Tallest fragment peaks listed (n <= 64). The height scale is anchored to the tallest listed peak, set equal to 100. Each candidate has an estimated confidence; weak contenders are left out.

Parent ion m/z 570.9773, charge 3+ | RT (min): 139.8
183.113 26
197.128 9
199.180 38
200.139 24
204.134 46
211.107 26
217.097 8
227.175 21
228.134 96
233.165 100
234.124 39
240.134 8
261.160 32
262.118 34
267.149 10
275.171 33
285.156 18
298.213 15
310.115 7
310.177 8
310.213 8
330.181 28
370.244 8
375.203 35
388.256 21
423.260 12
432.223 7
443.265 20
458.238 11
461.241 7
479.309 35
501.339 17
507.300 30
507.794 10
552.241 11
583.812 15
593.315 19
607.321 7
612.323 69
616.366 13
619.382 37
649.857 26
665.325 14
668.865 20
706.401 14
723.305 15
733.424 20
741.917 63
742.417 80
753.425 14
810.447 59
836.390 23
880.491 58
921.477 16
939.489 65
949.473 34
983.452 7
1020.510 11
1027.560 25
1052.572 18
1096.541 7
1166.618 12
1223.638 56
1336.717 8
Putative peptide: INFIGNIEGHDILAGK (prob. 0.99)
Calculated monoisotopic mass: 1709.9101 Da | Mass error: +0.0 ppm | Source protein: Phosphate acyltransferase (plsX, Q8KAP3) | Protein positions: 202-217 | Species: Chlorobaculum tepidum | Precursor neutral mass: 1709.910 Da
Assigned peaks: 200.139 = a2, 204.134 = y2, 211.107 = b2-NH3, 228.134 = b2, 275.171 = y3, 285.156 = int(IGN), 298.213 = int(ILA), 310.115 = int(GHD), 370.244 = y4-H2O, 375.203 = b3, 388.256 = y4, 432.223 = int(NFIG), 461.241 = y9-H2O++, 501.339 = y5, 583.812 = y11++, 612.323 = y12++, 616.366 = y6, 668.865 = y13++, 753.425 = y7, 810.447 = y8, 921.477 = y9-H2O, 939.489 = y9, 1052.572 = y10, 1166.618 = y11, 1223.638 = y12, 1336.717 = y13
Apparently also in the isolation window: IFFNPVLYK [z=2] - 261.160 = b2, 310.177 = y2, 423.260 = y3, 619.382 = y5, 733.424 = y6, 880.491 = y7, 1027.560 = y8

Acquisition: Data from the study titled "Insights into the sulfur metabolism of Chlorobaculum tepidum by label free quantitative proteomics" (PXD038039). Species: Chlorobaculum tepidum TLS. Recorded for this sample: material: whole cell lysate; time: 40 hours post incubation. Digestion of the proteins employed trypsin. The method of fragmentation was HCD.